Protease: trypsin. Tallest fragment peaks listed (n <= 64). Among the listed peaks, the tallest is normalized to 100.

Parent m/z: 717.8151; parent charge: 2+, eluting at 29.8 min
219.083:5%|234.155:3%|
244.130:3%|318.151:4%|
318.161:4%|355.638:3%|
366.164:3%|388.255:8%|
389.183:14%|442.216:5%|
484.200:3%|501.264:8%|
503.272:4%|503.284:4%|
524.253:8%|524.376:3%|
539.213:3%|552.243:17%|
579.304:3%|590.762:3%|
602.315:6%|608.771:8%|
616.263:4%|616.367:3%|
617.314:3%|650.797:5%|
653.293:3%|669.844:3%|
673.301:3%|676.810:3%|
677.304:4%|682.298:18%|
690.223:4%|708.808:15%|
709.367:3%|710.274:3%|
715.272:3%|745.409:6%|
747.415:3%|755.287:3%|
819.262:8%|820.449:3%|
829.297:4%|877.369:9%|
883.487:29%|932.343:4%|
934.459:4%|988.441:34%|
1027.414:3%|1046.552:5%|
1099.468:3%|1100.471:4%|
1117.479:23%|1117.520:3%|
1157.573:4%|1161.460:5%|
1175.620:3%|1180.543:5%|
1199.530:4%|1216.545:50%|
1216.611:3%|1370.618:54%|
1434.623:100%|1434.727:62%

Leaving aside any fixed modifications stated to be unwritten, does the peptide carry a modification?
Yes, report oxidation on M2 and phosphorylation on Y5.

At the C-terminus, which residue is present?
Lysine, K.

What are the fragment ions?
mz,ion
219.08,b2
318.15,b3
388.26,y3
503.28,y4
608.77,y9²⁺
616.37,y5
673.30,y10-H2O²⁺
682.30,y10²⁺
690.22,b5
708.81,p-H2O²⁺
745.41,y6
819.26,b6
932.34,b7
988.44,y7
1099.47,y8-H2O
1100.47,y8-NH3
1117.48,y8
1199.53,y9-NH3
1216.55,y9
1434.62,p

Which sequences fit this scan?
AM(+15.99)VEY(+79.97)EIDLQK
Posterior probability: 99%

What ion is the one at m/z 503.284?
What appears at m/z 503.284 is y4, namely the last 4 residues (DLQK), charge 1+.

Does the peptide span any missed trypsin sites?
The peptide contains none.